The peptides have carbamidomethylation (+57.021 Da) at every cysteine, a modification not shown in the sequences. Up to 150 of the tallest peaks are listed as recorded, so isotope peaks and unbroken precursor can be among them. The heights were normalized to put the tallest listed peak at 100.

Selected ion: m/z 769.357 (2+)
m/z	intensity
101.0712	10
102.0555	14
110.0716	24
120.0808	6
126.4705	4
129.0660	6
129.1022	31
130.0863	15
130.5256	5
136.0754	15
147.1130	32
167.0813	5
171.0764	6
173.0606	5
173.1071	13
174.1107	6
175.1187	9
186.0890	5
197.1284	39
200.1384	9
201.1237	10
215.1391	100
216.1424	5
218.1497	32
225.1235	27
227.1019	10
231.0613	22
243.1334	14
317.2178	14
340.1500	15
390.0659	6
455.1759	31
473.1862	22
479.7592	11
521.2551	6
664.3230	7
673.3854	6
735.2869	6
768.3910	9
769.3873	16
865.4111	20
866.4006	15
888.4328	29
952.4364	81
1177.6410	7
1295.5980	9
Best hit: EIDDLSSNM[+15.9949]EAVAK
How sure: 0.99
Modified residues: oxidation on M9
Intensity explained: 64%
Bonds covered: 8 of 13
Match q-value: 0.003
Neutral mass: 1536.699 Da
Cleavage: one end was not made by the enzyme
Order taken from the database: E1-I2, S7-N8, M9-A11
Peak assignments:
147.1130  y1+ +K
218.1497  y2+ +A
317.2178  y3+ +V
664.3230  y6+ +M[+15.9949]EA
865.4111  y8+ +SN
952.4364  y9+ +S
243.1334  b2+ +EI
473.1862  b4+ +DD
129.1022  y1-H2O+
130.0863  y1-NH3+
200.1384  y2-H2O+
201.1237  y2-NH3+
225.1235  b2-H2O+
340.1500  b3-H2O+
455.1759  b4-H2O+
102.0555  a1+
215.1391  a2+
231.0613  int(DD)
216.1424  a2+ isotope

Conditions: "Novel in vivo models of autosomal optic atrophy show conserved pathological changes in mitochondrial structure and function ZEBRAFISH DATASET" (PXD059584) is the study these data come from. The biological source of the sample is Danio rerio. Conditions of this sample: material: larval heads. Proteins were cut into peptides with trypsin. Mass spectrometer: Q Exactive. Note that fragments of known charge are reported as if singly charged.